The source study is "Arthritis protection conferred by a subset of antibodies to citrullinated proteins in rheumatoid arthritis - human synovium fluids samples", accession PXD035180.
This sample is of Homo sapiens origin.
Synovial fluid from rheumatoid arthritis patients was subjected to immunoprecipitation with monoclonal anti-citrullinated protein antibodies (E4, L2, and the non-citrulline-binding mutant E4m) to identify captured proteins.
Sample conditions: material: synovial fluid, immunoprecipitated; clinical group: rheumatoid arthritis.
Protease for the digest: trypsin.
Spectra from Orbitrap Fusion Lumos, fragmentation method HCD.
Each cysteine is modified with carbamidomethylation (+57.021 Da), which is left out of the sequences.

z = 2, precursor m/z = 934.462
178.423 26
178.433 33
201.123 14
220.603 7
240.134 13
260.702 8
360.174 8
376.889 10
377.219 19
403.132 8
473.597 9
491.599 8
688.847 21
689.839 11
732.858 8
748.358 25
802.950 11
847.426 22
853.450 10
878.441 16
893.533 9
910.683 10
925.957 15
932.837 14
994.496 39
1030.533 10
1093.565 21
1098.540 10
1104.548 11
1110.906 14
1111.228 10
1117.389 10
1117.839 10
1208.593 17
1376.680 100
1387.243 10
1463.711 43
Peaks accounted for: 748.358 -> y5, 847.426 -> y6 +V, 994.496 -> y7 +F, 1093.565 -> y8 +V, 1208.593 -> y9 +D, 1376.680 -> y11 +PA, 688.847 -> y11++, 1463.711 -> y12 +S, 201.123 -> b2 +VT, 240.134 -> b3-H2O, 925.957 -> precursor-NH3++
Possible peptides:
* VTGFSPADVFVQWMQR (99%)
Modifications: none
Molecular formula: C86H126N22O23S
Intensity explained: 52%
Backbone bonds with an ion: 8 of 15
Neutral mass: 1866.909 Da
Peptide ends: one end was not made by the enzyme
Order taken from the database: V1-T2, G3-F4, P6-A7, Q12-R16